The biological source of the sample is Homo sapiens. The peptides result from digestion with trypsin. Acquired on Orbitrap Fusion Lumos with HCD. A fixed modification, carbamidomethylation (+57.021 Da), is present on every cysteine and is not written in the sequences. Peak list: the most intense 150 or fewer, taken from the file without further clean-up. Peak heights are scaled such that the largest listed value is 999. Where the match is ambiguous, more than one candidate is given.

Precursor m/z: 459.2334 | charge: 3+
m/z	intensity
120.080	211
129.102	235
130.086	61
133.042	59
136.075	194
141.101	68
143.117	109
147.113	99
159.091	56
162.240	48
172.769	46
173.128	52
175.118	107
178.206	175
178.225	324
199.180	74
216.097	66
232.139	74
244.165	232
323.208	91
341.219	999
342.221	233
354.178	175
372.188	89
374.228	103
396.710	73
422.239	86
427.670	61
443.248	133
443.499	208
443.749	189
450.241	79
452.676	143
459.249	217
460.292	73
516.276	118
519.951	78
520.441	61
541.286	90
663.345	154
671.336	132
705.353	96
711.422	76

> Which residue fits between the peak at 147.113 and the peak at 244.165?
Delta = 97.052; match: proline (P) (residue mass 97.053).

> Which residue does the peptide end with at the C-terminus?
Lysine, K.

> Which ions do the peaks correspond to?
129.102 y1-H2O; 130.086 y1-NH3; 136.075 Imm-Y; 147.113 y1; 244.165 y2; 323.208 y3-H2O; 341.219 y3; 342.221 y3+i; 354.178 b2-H2O; 372.188 b2; 671.336 y6; 705.353 b5

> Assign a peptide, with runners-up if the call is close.
1. EK(gg)YGINTDPPK (prob. 99%)

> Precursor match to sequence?
The m/z calculates to 459.2333, so the error is +0.3 ppm.